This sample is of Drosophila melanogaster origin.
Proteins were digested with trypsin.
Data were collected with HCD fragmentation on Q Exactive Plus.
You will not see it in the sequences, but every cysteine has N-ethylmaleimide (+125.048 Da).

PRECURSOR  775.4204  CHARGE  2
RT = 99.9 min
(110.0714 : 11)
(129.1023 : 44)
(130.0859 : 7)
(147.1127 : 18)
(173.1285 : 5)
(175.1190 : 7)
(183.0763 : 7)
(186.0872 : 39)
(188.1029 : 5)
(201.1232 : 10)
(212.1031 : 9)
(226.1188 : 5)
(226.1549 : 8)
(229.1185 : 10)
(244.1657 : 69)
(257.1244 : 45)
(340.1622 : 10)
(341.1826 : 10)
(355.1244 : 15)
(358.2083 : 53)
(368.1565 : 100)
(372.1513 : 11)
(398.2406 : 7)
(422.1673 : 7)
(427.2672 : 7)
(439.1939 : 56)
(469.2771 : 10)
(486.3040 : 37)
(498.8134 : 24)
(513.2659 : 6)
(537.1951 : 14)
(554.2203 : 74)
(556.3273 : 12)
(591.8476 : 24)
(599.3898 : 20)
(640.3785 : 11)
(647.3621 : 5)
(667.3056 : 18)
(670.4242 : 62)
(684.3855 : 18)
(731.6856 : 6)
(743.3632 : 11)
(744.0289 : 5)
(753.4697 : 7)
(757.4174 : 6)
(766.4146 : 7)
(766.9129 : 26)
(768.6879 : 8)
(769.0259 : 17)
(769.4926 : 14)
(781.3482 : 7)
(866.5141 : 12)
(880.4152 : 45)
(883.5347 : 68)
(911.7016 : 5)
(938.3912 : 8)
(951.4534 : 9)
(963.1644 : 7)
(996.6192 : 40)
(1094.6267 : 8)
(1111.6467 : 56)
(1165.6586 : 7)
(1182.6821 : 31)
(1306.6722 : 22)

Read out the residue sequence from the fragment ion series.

The precursor has m/z 775.4204 and charge 2+, which gives a neutral mass of 1548.826 Da.

y fragments, read from the C-terminus, starting with one water and one proton (19.018):
y1 147.1127: +128.0949 = K
y2 244.1657: +97.0530 = P
y3 358.2083: +114.0426 = N
y4 486.3040: +128.0957 = K
y5 599.3898: +113.0858 = L/I
y6 670.4242: +71.0344 = A
y7 769.4926: +99.0684 = V
y8 883.5347: +114.0421 = N
y9 996.6192: +113.0845 = L/I
y10 1111.6467: +115.0275 = D
y11 1182.6821: +71.0354 = A
From the end of the y ladder to the whole peptide (MH+): 367.15 = a gap, left open

The b-ion series, read from the N-terminus, with a start of 1.007 (one proton):
b 183.0763: +182.0690 = a gap, left open
b 368.1565: +185.0802 = perhaps A + N, or G + Q (order unknown)
b 439.1939: +71.0374 = A
b 554.2203: +115.0264 = D
b 667.3056: +113.0853 = L/I
b 781.3482: +114.0426 = N
b 880.4152: +99.0670 = V
b 951.4534: +71.0382 = A
b 1306.6722: +355.2188 = a gap, left open
Last b ion to MH+ minus water: 225.15 = perhaps K + P (order unknown)

Result: (182.0690 Da)(185.0802 Da)ADLNVALKNPK, incomplete where a mass is shown. I and L are not distinguished.

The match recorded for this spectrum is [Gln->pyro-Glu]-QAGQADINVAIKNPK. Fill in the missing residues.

[Gln->pyro-Glu]-QA accounts for the 182.0690 gap (calc. 182.069).
GQ accounts for the 185.0802 gap (calc. 185.080).
The peptide's calculated mass is 1548.826 Da.

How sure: 0.99
Peak annotations:
| m/z | ion |
|---|---|
| 147.11 | y1 +K |
| 244.17 | y2 +P |
| 358.21 | y3 +N |
| 486.30 | y4 +K |
| 599.39 | y5 +I |
| 670.42 | y6 +A |
| 769.49 | y7 +V |
| 883.53 | y8 +N |
| 996.62 | y9 +I |
| 498.81 | y9²⁺ |
| 1111.65 | y10 +D |
| 556.33 | y10²⁺ |
| 1182.68 | y11 +A |
| 591.85 | y11²⁺ |
| 684.39 | y13²⁺ +GQ |
| 183.08 | b2 +[Gln->pyro-Glu]-QA |
| 368.16 | b4 +GQ |
| 439.19 | b5 +A |
| 554.22 | b6 +D |
| 667.31 | b7 +I |
| 781.35 | b8 +N |
| 880.42 | b9 +V |
| 951.45 | b10 +A |
| 1306.67 | b13 +IKN |
| 129.10 | y1-H2O |
| 130.09 | y1-NH3 |
| 226.15 | y2-H2O |
| 341.18 | y3-NH3 |
| 469.28 | y4-NH3 |
| 866.51 | y8-NH3 |
| 1094.63 | y10-NH3 |
| 1165.66 | y11-NH3 |
| 647.36 | y12-NH3²⁺ |
| 422.17 | b5-NH3 |
| 537.20 | b6-NH3 |
| 212.10 | a3 |
| 340.16 | a4 |
| 766.41 | precursor-H2O²⁺ |
| 766.91 | precursor-NH3²⁺ |
| 186.09 | int(GQ) |
| 201.12 | int(DI-CO) |
| 229.12 | int(DI) |
| 257.12 | int(AGQ) |
| 372.15 | int(GQAD) |
| 398.24 | int(INVA) |
| 427.27 | int(AIKN) |